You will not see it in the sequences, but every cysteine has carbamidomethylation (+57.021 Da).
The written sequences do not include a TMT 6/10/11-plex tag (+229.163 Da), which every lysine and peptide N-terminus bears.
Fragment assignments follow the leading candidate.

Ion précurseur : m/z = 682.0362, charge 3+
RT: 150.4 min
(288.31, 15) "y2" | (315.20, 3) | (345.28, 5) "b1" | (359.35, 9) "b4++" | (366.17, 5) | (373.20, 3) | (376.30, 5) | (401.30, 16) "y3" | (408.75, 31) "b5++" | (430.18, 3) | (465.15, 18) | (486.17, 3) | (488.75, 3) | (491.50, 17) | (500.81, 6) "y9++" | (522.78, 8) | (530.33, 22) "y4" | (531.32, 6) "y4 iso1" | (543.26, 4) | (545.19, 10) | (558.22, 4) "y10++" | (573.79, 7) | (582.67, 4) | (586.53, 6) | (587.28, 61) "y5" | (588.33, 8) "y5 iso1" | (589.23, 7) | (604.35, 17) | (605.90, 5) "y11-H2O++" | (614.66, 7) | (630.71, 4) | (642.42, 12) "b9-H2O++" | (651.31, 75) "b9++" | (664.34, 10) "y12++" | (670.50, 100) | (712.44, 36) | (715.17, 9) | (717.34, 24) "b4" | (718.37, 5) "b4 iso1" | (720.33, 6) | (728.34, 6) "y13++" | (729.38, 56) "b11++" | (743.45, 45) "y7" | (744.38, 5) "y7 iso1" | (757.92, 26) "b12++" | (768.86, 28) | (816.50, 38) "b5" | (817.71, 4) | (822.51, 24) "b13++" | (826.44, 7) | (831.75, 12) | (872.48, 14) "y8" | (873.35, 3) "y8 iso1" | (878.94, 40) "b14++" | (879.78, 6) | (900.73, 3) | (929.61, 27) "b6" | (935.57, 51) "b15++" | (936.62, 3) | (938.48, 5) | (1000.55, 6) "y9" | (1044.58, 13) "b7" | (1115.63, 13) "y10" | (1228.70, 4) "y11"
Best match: DPFQVLDQEGVGQ(deam)LIR
Confidence: almost certain, 99%
Mods: deamidation on Q13; Calculated mass: 2043.0840 Da; Precursor error: +1.4 ppm; Intensity explained: 66%; Cleavages seen: 13 of 15; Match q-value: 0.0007; Source protein: Pyruvate, phosphate dikinase (PPDK, A0SNX6); Position in protein: 794-809; Species: Paratrimastix pyriformis; Neutral mass: 2043.087 Da

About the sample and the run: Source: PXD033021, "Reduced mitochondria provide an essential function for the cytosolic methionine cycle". This one is from Paratrimastix pyriformis. Conditions of this sample: material: cells; tmt channels: differential centrifugation subcellular fractions (LOPIT). The proteins underwent trypsin digestion. Instrument: Orbitrap Fusion; fragmentation: CID. The fragment scans are low resolution (about ±0.5 m/z).